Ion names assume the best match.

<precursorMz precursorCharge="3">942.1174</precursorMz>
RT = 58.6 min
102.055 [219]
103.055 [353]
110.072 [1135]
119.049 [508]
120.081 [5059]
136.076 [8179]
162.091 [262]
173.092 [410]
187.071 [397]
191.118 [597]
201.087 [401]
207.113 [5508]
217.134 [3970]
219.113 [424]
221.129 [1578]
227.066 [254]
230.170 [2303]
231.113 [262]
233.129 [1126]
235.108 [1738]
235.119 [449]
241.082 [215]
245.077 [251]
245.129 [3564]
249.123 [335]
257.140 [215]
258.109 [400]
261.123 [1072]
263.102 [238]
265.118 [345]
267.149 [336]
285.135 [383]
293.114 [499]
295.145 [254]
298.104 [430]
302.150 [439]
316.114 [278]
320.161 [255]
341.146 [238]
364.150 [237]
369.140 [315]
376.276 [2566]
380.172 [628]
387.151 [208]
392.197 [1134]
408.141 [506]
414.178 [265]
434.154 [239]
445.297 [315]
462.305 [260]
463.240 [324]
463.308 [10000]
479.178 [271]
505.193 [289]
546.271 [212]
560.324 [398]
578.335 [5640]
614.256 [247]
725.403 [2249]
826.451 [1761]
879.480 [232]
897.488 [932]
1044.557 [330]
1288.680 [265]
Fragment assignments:
| m/z | ion |
|---|---|
| 102.055 | imm E |
| 110.072 | imm H |
| 120.081 | imm F |
| 136.076 | imm Y |
| 173.092 | int AT |
| 187.071 | int DA |
| 191.118 | int FA-CO |
| 201.087 | int AE |
| 207.113 | a2 |
| 217.134 | int PF-CO |
| 219.113 | int FA |
| 221.129 | int TF-CO |
| 227.066 | int ED-H2O |
| 230.170 | intact tag |
| 231.113 | int TF-H2O |
| 233.129 | int PY-CO |
| 235.108 | b2 |
| 235.119 | int HP |
| 245.077 | int ED |
| 245.129 | int PF |
| 249.123 | int TF |
| 257.140 | int FH-CO |
| 258.109 | int DAA |
| 261.123 | int PY |
| 263.102 | int FD |
| 265.118 | int YE-CO |
| 267.149 | int FF-CO |
| 285.135 | int FH |
| 293.114 | int YE |
| 295.145 | int FF |
| 298.104 | int EDA-H2O |
| 302.150 | int FAT-H2O |
| 316.114 | int EDA |
| 320.161 | int FAT |
| 364.150 | b3 |
| 376.276 | y1 |
| 387.151 | int EDAA |
| 392.197 | int PFF |
| 408.141 | int YED |
| 414.178 | int EFH |
| 445.297 | y2-H2O |
| 463.308 | y2 |
| 479.178 | b4 |
| 560.324 | y3-H2O |
| 578.335 | y3 |
| 725.403 | y4 |
| 826.451 | y5 |
| 879.480 | y6-H2O |
| 897.488 | y6 |
| 1044.557 | y7 |
| 1288.680 | y9 |
Rank 1: AYEDAAEEFHPYIPFFATFDSK[TMT6plex] - secure
Mods: a TMT 6/10/11-plex tag on K22 | Elemental formula: C132[13C]4H183N26[15N]O39 | Monoisotopic mass: 2823.3271 Da | Mass error: +1.2 ppm | Backbone bonds with an ion: 11 of 21 | Protein match: Calsequestrin-1 (Casq1, O09165) | Measured neutral mass: 2823.330 Da | Residues whose order the peaks leave open: A1-Y2, A5-I13, P14-F15

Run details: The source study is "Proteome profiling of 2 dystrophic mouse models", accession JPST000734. Species: Mus musculus. Sample conditions: strain: C57BL/6 background; material: tibialis anterior muscle; health: mixed: healthy and Duchenne muscular dystrophy models; time: 80 weeks of age; multiplexed genotypes: wild type, mdx, mdx52 (3 mice each); fraction: IEF fraction 24. Proteins were subjected to digestion with trypsin. Acquired on Q Exactive with HCD.